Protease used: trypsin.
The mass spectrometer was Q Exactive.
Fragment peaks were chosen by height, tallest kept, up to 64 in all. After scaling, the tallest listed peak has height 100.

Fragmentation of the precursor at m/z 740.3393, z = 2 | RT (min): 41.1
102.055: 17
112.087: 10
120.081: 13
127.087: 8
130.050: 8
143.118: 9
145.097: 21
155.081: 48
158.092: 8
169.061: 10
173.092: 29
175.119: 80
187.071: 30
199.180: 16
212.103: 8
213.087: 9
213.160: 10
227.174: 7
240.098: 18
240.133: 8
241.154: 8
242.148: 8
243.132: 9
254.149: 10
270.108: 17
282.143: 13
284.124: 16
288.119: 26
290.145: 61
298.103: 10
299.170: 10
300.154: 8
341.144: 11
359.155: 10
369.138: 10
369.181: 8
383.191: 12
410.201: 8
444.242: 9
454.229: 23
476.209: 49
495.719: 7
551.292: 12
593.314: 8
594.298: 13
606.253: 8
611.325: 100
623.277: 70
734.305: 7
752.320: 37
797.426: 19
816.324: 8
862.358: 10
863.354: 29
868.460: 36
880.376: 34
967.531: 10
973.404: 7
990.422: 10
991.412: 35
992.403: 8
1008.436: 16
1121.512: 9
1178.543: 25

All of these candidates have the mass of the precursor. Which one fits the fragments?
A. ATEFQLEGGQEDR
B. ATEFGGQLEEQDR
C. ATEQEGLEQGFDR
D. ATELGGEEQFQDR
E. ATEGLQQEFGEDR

Pick E, ATEGLQQEFGEDR.

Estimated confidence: high, 99%
Assignments:
mz,ion
102.055,immonium E
112.087,immonium R-NH3
120.081,immonium F
145.097,a2
155.081,b2-H2O
158.092,y1-NH3
169.061,int. EG-H2O
173.092,b2
175.119,y1
187.071,int. EG
242.148,int. LQ
270.108,int. TEG-H2O
282.143,int. EGL-H2O
284.124,b3-H2O
288.119,int. TEG
290.145,y2
299.170,int. GLQ
300.154,int. EGL
341.144,b4-H2O
359.155,b4
454.229,b5-H2O
476.209,y4
495.719,y8-H2O++
606.253,y5-NH3
623.277,y5
734.305,y6-H2O
752.320,y6
863.354,y7-NH3
880.376,y7
990.422,y8-H2O
991.412,y8-NH3
1008.436,y8
1121.512,y9
1178.543,y10
Likely interfering peptide: ILEGTVASVPPQGGR (2+), giving b2 227.174, y6 611.325, y8 797.426, y9 868.460, y10 967.531